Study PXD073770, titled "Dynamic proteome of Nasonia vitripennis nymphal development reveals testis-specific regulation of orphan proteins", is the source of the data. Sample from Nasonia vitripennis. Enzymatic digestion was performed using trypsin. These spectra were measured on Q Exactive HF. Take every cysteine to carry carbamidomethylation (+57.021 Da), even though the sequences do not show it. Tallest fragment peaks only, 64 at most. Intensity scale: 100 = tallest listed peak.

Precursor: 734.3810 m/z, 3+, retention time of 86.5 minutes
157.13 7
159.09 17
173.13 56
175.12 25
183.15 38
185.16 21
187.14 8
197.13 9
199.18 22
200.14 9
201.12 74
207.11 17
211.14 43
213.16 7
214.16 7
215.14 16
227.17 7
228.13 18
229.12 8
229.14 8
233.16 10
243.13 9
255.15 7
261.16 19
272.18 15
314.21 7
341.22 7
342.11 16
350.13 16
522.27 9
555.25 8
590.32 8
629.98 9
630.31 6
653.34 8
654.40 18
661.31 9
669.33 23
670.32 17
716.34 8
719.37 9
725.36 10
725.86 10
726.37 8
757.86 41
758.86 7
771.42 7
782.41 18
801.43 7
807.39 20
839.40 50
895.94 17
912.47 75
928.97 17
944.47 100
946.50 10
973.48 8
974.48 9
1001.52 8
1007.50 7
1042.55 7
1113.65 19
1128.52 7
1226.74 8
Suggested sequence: SIIPIYPSNPESVIFSM[+15.9949]LR + a sodium ion in place of a proton (+21.982 Da) (site open) [fairly high, 90%]
Neutral mass: 2200.121 Da
Peak annotations: 173.13 (a2), 175.12 (y1), 201.12 (b2), 314.21 (b3), 522.27 (y4), 669.33 (y5), 757.86 (y13²⁺), 782.41 (y6), 807.39 (y14-CH4SO²⁺), 839.40 (y14²⁺), 895.94 (y15²⁺), 912.47 (y16-CH4SO²⁺), 944.47 (y16²⁺)